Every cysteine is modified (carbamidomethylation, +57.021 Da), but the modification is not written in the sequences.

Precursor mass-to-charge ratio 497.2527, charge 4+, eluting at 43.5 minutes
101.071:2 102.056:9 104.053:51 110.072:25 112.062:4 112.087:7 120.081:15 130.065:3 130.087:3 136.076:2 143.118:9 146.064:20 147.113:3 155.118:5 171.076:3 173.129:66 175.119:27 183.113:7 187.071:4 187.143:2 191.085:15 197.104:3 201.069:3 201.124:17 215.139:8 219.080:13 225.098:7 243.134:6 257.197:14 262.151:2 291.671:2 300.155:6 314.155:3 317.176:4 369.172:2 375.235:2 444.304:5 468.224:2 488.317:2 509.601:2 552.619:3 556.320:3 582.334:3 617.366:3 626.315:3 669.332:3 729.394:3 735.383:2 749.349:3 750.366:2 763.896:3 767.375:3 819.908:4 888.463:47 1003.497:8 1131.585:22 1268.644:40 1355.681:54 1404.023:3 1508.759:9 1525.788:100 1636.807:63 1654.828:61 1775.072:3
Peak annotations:
imm E	102.056
imm M	104.053
imm H	110.072
imm R-NH3	112.087
internal-SL-CO	173.129
y1	175.119
internal-SL-H2O	183.113
internal-EG	187.071
a2	191.085
internal-SH-CO	197.104
b2-H2O	201.069
internal-SL	201.124
internal-LE-CO	215.139
b2	219.080
internal-SH	225.098
internal-LE	243.134
internal-LEG	300.155
b3-H2O	314.155
y3	444.304
internal-SHKD	468.224
y4-NH3	556.320
y9-NH3^2	626.315
y6	888.463
y7	1003.497
y8	1131.585
y9	1268.644
y10	1355.681
y12-NH3	1508.759
y12	1525.788
y13-H2O	1636.807
y13	1654.828
Call: MSLEGLSHKDWEELRR [almost certain, 99%]
Error: +1.4 ppm | Intensity explained: 83% | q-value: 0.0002 | Measured neutral mass: 1984.982 Da

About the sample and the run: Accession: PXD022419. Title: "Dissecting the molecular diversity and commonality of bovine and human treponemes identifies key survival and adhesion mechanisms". Sample conditions: organism: Treponema pedis; material: cell pellet. Protein cleavage by trypsin. Acquisition was done on Q Exactive.